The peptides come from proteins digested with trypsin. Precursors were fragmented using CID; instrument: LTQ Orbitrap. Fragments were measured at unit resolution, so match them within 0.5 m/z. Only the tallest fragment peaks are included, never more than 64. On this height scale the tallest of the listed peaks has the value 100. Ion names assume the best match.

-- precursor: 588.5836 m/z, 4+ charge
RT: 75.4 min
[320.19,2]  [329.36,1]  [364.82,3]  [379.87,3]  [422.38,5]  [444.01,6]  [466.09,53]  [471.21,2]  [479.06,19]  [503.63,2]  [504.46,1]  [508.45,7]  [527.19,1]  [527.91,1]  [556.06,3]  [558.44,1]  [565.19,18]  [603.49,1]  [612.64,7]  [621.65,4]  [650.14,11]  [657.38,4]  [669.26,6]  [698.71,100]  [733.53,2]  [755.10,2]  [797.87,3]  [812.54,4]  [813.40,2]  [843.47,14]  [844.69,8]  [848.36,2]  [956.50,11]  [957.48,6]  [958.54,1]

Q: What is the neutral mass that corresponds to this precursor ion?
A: The neutral mass is 2350.305 Da, from (m/z − 1.00728) × 4.

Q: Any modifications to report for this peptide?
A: Yes, it has a TMT 6/10/11-plex tag on the N-terminus and a TMT 6/10/11-plex tag on K18.

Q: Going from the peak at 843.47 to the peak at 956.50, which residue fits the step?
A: Delta = 113.03; match: leucine or isoleucine (L/I) (residue mass 113.08).

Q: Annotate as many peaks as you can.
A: 379.87 y_4++ | 444.01 y_6++ +GA | 508.45 y_7++ +E | 565.19 y_8++ +I | 650.14 y_10++ +GL | 698.71 y_11++ +P | 466.09 y_11+++ | 657.38 b_4 | 843.47 b_6 +AD | 956.50 b_7 +L | 479.06 b_7++ | 733.53 b_12++ | 957.48 b_7 isotope

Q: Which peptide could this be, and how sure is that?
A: (+229.16)-QISVADLPGLIEGAHMNK(+229.16)
Confidence: 0.99

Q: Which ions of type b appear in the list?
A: b4, b6, b7 and b12.

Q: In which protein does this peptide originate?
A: GTP-binding protein 10 (GTPBP10, A4D1E9), residues 197 to 214.

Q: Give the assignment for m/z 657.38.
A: m/z 657.38 is due to b_4, that is, the first 4 residues (QISV), charge 1+.